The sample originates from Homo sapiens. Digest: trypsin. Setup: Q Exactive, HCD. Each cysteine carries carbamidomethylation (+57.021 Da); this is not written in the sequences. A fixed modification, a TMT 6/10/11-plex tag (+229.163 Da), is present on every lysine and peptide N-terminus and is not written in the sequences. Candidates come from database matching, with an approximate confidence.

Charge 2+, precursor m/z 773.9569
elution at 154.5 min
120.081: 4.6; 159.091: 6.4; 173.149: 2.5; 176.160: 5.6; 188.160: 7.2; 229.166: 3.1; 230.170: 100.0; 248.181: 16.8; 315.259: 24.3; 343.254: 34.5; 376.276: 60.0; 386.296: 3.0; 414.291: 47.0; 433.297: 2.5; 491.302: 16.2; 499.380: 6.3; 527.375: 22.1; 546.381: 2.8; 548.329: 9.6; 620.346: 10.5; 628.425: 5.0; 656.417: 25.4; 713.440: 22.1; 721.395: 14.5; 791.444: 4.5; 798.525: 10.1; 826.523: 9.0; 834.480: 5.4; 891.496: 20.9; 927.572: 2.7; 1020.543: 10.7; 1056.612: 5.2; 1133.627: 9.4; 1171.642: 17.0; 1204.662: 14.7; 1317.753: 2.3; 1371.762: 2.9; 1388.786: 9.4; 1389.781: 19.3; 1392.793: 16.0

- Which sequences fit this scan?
  LALEGLTEDK - near certain, 99%

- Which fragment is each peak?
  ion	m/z
y1	376.276
y2	491.302
y3	620.346
y4	721.395
y5	834.480
y6	891.496
y7	1020.543
y8	1133.627
y9	1204.662
b1	343.254
b2	414.291
b3	527.375
b4	656.417
b5	713.440
b6	826.523
b7	927.572
b8	1056.612
b9	1171.642
a1	315.259
a2	386.296
a3	499.380
a4	628.425
a6	798.525
whole tag	230.170

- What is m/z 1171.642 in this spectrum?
  mz=1171.642; ion=b9; description=the first 9 residues (LALEGLTED), charge 1+

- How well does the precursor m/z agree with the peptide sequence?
  The mass error is -1.8 ppm, as the calculated m/z is 773.9583.